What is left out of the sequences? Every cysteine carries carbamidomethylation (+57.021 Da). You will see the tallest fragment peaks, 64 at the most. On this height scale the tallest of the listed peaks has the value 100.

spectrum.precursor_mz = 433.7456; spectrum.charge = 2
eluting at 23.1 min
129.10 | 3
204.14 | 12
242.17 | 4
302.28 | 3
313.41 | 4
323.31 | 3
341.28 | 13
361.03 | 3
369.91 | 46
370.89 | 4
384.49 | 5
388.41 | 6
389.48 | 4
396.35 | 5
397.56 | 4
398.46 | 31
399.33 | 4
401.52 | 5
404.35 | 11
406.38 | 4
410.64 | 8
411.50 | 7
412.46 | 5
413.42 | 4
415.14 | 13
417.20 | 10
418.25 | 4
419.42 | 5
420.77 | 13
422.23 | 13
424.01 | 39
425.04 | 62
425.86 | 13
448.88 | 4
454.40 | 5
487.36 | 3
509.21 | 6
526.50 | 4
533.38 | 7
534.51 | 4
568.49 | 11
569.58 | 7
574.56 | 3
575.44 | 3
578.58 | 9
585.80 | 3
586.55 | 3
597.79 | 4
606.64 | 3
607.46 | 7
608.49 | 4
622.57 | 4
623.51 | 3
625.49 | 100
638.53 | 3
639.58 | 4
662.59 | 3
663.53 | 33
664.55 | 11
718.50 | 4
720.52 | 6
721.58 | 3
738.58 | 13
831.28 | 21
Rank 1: AGIGNIHGK - near certain
Modified residues: none
Formula: C37H63N13O11
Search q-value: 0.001
From protein: Fructose-1,6-bisphosphate aldolase, class II (fba, A0AAE2JTJ6)
Termini: one end was not made by the enzyme
Order taken from the database: none
Fragment matches:
129.10 | 3 (b2)
204.14 | 12 (y2)
242.17 | 4 (?)
302.28 | 3 (?)
313.41 | 4 (?)
323.31 | 3 (?)
341.28 | 13 (y3)
361.03 | 3 (?)
369.91 | 46 (y7^2)
370.89 | 4 (?)
384.49 | 5 (?)
388.41 | 6 (?)
389.48 | 4 (?)
396.35 | 5 (b5-NH3)
397.56 | 4 (?)
398.46 | 31 (y8^2)
399.33 | 4 (?)
401.52 | 5 (?)
404.35 | 11 (?)
406.38 | 4 (?)
410.64 | 8 (?)
411.50 | 7 (?)
412.46 | 5 (?)
413.42 | 4 (?)
415.14 | 13 (?)
417.20 | 10 (?)
418.25 | 4 (?)
419.42 | 5 (?)
420.77 | 13 (?)
422.23 | 13 (?)
424.01 | 39 (?)
425.04 | 62 (precursor-H2O^2)
425.86 | 13 (?)
448.88 | 4 (?)
454.40 | 5 (y4)
487.36 | 3 (?)
509.21 | 6 (?)
526.50 | 4 (b6)
533.38 | 7 (?)
534.51 | 4 (?)
568.49 | 11 (y5)
569.58 | 7 (?)
574.56 | 3 (?)
575.44 | 3 (?)
578.58 | 9 (?)
585.80 | 3 (?)
586.55 | 3 (?)
597.79 | 4 (?)
606.64 | 3 (?)
607.46 | 7 (y6-H2O)
608.49 | 4 (?)
622.57 | 4 (?)
623.51 | 3 (?)
625.49 | 100 (y6)
638.53 | 3 (?)
639.58 | 4 (?)
662.59 | 3 (?)
663.53 | 33 (b7)
664.55 | 11 (b7 iso1)
718.50 | 4 (?)
720.52 | 6 (b8)
721.58 | 3 (?)
738.58 | 13 (y7)
831.28 | 21 (?)

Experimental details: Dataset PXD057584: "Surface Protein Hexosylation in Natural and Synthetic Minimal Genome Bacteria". The study covers Mycoplasmoides genitalium G37 and Mycoplasma mycoides subsp. capri str. GM12. Experimental condition: strain: JCVI-Syn3A; material: membrane-enriched cell fraction; genotype: synthetic minimal genome; medium: SP4 medium with 3 mg/mL maltose; time: stationary phase; extract: trypsin/Lys-C digest, C18 cleanup. Enzymatic digestion was performed using trypsin. The mass spectrometer used for acquisition was LTQ Orbitrap Velos Pro. The fragment scans are low resolution (about ±0.5 m/z).